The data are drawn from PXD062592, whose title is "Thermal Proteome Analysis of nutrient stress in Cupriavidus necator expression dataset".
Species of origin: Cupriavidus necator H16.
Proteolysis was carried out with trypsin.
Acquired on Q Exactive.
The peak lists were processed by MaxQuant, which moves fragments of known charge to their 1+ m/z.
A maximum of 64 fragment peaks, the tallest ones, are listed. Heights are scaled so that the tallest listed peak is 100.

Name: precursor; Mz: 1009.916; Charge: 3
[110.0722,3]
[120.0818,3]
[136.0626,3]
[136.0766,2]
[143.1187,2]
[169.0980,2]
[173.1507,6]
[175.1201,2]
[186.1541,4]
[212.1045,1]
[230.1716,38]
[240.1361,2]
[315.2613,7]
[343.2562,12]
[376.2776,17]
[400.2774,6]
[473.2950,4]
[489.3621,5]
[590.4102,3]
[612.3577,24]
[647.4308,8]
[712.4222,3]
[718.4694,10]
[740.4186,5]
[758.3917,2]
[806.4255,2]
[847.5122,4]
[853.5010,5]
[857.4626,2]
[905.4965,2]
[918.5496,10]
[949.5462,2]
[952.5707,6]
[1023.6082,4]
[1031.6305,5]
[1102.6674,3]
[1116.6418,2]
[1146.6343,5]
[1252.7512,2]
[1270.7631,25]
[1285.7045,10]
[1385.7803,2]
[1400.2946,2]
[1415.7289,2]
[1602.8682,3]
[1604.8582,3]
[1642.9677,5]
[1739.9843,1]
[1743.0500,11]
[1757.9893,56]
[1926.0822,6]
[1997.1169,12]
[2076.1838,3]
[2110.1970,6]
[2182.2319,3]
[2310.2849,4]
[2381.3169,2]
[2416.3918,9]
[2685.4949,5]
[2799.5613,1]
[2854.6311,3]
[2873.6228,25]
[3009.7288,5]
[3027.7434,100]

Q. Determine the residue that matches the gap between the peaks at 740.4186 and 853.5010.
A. The spacing comes out at 113.0824. That corresponds to leucine or isoleucine (L/I), residue mass 113.0841.

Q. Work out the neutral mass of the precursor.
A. The value is 3026.726 Da, the product of (m/z − 1.00728) and 3.

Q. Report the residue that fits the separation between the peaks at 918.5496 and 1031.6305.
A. Difference 113.0809, in line with leucine or isoleucine (L/I) (residue mass 113.0841).

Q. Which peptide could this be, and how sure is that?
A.
1. (tmt)-LGPDGALVAFDK(tmt)DPAAIAEAGTIK(tmt), 0.99

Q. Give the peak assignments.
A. 376.28 -> y1 | 489.36 -> y2 | 590.41 -> y3 | 647.43 -> y4 | 718.47 -> y5 | 847.51 -> y6 | 918.55 -> y7 | 1031.63 -> y8 | 1102.67 -> y9 | 1270.76 -> y11 | 1385.78 -> y12 | 1743.05 -> y13 | 2076.18 -> y16 | 2416.39 -> y20 | 2685.49 -> y23 | 343.26 -> b1 | 400.28 -> b2 | 612.36 -> b4 | 740.42 -> b6 | 853.50 -> b7 | 952.57 -> b8 | 1023.61 -> b9 | 1285.70 -> b11 | 1642.97 -> b12 | 1757.99 -> b13 | 1926.08 -> b15 | 1997.12 -> b16 | 2110.20 -> b17 | 2310.28 -> b19 | 2381.32 -> b20 | 1252.75 -> y11-H2O | 1739.98 -> b13-H2O | 1146.63 -> b19-H2O++ | 315.26 -> a1 | 712.42 -> a6 | 3027.74 -> prec | 169.10 -> internal PA | 240.14 -> internal PAA | 473.30 -> internal DK(tmt) | 120.08 -> imm. F | 230.17 -> cleaved tag

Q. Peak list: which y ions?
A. y1, y2, y3, y4, y5, y6, y7, y8, y9, y11, y12, y13, y16, y20 and y23.